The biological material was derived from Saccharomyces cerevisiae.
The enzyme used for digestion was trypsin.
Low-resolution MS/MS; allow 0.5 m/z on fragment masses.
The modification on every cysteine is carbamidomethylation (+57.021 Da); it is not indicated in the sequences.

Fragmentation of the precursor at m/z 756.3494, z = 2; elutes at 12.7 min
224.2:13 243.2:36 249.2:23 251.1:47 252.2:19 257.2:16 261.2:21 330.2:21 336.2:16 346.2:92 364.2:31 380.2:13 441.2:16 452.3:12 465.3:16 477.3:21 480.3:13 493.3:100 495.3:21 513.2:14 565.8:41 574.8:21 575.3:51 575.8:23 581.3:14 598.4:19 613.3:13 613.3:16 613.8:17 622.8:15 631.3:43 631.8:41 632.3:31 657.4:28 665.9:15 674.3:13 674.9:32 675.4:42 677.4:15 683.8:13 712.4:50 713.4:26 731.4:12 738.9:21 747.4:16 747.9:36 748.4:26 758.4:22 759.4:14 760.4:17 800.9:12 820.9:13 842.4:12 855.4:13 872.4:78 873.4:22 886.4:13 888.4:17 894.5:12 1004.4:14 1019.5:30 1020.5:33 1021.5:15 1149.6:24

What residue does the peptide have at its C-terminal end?
Lysine, i.e. K.

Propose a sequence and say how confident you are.
1. YSIEFCGGTHVNK - firm, 99%

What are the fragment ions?
- 261.2: y2
- 598.4: y5
- 712.4: y7
- 872.4: y8
- 1019.5: y9
- 574.8: y10(2+)
- 631.3: y11(2+)
- 674.9: y12(2+)
- 251.1: b2
- 364.2: b3
- 493.3: b4
- 243.2: y2-H2O
- 480.3: y4-NH3
- 581.3: y5-NH3
- 855.4: y8-NH3
- 346.2: b3-H2O
- 336.2: a3
- 465.3: a4
- 886.4: a8
- 747.4: precursor-H2O(2+)
- 713.4: y7 isotope
- 873.4: y8 isotope

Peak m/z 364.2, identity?
The annotation at m/z 364.2 is b3, which stands for the first 3 residues (YSI), charge 1+.

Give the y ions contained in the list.
y2, y5, y7, y8, y9, y10, y11 and y12.